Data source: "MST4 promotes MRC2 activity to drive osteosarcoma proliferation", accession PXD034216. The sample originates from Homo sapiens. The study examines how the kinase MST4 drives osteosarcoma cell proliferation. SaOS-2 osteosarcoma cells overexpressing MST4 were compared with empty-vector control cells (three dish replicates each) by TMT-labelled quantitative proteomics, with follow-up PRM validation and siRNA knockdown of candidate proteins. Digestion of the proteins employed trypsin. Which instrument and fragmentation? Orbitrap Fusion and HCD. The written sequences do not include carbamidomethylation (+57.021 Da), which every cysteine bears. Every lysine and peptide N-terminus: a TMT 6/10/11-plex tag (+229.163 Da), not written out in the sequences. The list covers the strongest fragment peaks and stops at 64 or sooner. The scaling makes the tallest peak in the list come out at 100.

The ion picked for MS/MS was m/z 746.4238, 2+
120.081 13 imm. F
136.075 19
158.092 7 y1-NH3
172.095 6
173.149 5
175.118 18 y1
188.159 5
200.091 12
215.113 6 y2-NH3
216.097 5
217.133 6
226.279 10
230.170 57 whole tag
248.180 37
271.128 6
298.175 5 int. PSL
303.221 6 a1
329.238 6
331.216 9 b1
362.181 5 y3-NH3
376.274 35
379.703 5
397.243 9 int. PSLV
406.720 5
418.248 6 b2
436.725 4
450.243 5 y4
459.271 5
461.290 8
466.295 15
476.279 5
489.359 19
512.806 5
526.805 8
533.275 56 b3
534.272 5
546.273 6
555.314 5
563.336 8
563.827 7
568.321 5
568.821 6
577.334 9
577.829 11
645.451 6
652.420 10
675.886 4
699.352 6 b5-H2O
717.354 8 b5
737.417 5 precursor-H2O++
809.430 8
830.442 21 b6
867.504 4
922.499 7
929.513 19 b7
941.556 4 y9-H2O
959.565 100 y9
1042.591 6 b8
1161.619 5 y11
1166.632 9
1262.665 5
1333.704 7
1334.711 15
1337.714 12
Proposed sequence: TSDPSLVIAFGR (0.99)
PTMs: only the fixed ones | Molecular formula: C64[13C]4H111N16[15N]O20 | Organism: Homo sapiens | Order not shown by the fragments: P4-S5, A9-G11